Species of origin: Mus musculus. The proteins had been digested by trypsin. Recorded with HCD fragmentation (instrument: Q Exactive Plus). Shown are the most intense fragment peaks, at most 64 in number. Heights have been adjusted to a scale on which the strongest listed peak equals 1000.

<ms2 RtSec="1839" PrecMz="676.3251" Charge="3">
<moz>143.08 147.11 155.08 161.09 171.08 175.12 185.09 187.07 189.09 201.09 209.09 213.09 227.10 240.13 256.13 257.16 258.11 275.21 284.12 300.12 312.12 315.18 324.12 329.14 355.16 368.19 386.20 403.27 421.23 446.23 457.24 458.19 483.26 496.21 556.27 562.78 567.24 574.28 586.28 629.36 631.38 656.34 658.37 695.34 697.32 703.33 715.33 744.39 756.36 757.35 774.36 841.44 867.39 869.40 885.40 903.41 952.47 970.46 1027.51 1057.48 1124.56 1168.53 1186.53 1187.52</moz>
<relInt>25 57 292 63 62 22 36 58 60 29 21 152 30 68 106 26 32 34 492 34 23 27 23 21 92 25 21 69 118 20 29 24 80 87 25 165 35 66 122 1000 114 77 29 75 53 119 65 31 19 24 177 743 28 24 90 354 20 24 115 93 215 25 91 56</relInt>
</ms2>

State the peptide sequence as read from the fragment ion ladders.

Precursor m/z 676.3251, charge 3+, neutral mass 2025.953 Da.

Take water plus a proton (19.018) as the start and read the y series from the C-terminus:
y1 147.11: +128.09 = K
y2 275.21: +128.10 = K
y3 403.27: +128.06 = Q
y5 629.36: +226.09 = a gap consistent with E + P
y6 744.39: +115.03 = D
y7 841.44: +97.05 = P
y? 1027.51: +186.07 = a gap consistent with W, or A + D, or E + G
y? 1124.56: +97.05 = P
From the final y ion to the whole peptide (MH+): 902.40 = an unassigned stretch

b ions read from the N-terminal end; the starting point is a proton (1.007):
b2 189.09: +188.08 = a gap consistent with S + T
b4 446.23: +257.14 = a gap consistent with E + K, or R + T
b5 574.28: +128.05 = Q
b6 703.33: +129.05 = E
b7 774.36: +71.03 = A
b8 903.41: +129.05 = E
b10 1057.48: +154.07 = a gap consistent with G + P
b11 1186.53: +129.05 = E

Given the precursor mass, the b ion at 1057.48 and the y ion at 1027.51 break bonds that are 57.02 apart: G

So far the sequence reads [188.08][257.14]QEAEPGEPD[226.09]QKK, with masses in place of the unread parts.

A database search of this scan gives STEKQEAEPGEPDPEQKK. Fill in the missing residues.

188.08: ST, 188.080 by calculation
257.14: EK, 257.138 by calculation
226.09: PE, 226.095 by calculation
The peptide's calculated mass is 2025.949 Da.

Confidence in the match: 99%
What each peak is: 147.11 y1, 275.21 y2, 403.27 y3, 629.36 y5, 315.18 y5^2, 744.39 y6, 841.44 y7, 421.23 y7^2, 1027.51 y9, 1124.56 y10, 562.78 y10^2, 970.46 y17^2, 189.09 b2, 446.23 b4, 574.28 b5, 703.33 b6, 774.36 b7, 903.41 b8, 1057.48 b10, 1186.53 b11, 952.47 y8-H2O, 171.08 b2-H2O, 300.12 b3-H2O, 556.27 b5-H2O, 756.36 b7-H2O, 885.40 b8-H2O, 1168.53 b11-H2O, 161.09 a2, 155.08 PG internal, 185.09 PD-CO internal, 187.07 GE internal, 201.09 EA internal, 209.09 EP-H2O internal, 213.09 PD internal, 227.10 EP internal, 257.16 KQ internal, 258.11 QE internal, 284.12 EPG internal, 329.14 QEA internal, 355.16 PEQ internal, 368.19 EKQ-H2O internal, 386.20 EKQ internal, 457.24 KQEA internal, 458.19 QEAE internal, 483.26 PEQK internal, 496.21 PGEPD internal, 567.24 PDPEQ internal, 695.34 PDPEQK internal